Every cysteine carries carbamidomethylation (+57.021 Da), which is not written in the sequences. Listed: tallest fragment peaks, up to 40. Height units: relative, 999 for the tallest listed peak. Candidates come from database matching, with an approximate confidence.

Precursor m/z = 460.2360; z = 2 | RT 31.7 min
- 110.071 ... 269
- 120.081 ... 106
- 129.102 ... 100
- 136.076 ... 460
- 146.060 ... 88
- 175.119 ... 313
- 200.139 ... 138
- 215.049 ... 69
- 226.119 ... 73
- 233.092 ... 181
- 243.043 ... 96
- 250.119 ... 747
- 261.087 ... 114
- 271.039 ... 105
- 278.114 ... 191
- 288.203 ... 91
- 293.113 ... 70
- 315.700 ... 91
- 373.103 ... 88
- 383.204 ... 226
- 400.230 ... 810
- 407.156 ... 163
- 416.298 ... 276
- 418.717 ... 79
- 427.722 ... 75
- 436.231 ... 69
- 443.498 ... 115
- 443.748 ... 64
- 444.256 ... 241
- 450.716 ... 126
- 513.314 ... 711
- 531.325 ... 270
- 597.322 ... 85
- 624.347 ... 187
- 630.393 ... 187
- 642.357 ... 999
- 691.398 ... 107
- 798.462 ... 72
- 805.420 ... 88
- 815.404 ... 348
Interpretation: NYELPQR (0.99)
Modified residues: none
Theoretical neutral mass: 918.4559 Da
Precursor mass error: +1.6 ppm
Cleavages seen: 5 of 6
Species: Mus musculus
Order not fixed by the main ion series: P5-Q6
What each peak is:
- 110.071 ... 269 (?)
- 120.081 ... 106 (?)
- 129.102 ... 100 (?)
- 136.076 ... 460 (immonium Y)
- 146.060 ... 88 (?)
- 175.119 ... 313 (y(1))
- 200.139 ... 138 (?)
- 215.049 ... 69 (?)
- 226.119 ... 73 (PQ internal)
- 233.092 ... 181 (?)
- 243.043 ... 96 (?)
- 250.119 ... 747 (a(2))
- 261.087 ... 114 (b(2)-NH3)
- 271.039 ... 105 (?)
- 278.114 ... 191 (b(2))
- 288.203 ... 91 (?)
- 293.113 ... 70 (YE internal)
- 315.700 ... 91 (?)
- 373.103 ... 88 (?)
- 383.204 ... 226 (y(3)-NH3)
- 400.230 ... 810 (y(3))
- 407.156 ... 163 (b(3))
- 416.298 ... 276 (?)
- 418.717 ... 79 (?)
- 427.722 ... 75 (?)
- 436.231 ... 69 (?)
- 443.498 ... 115 (?)
- 443.748 ... 64 (?)
- 444.256 ... 241 (?)
- 450.716 ... 126 (?)
- 513.314 ... 711 (y(4))
- 531.325 ... 270 (?)
- 597.322 ... 85 (?)
- 624.347 ... 187 (y(5)-H2O)
- 630.393 ... 187 (?)
- 642.357 ... 999 (y(5))
- 691.398 ... 107 (?)
- 798.462 ... 72 (?)
- 805.420 ... 88 (y(6))
- 815.404 ... 348 (?)

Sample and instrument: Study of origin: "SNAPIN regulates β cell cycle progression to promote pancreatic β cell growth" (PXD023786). Species sampled: Mus musculus. Conditions of this sample: strain: Min6; material: pancreatic beta cell line cells; treatment: anti-Flag pull-down; extract: Flag immunoprecipitation eluate. Digestion of the proteins employed trypsin. MS instrument: Orbitrap Fusion Lumos | fragmentation: HCD.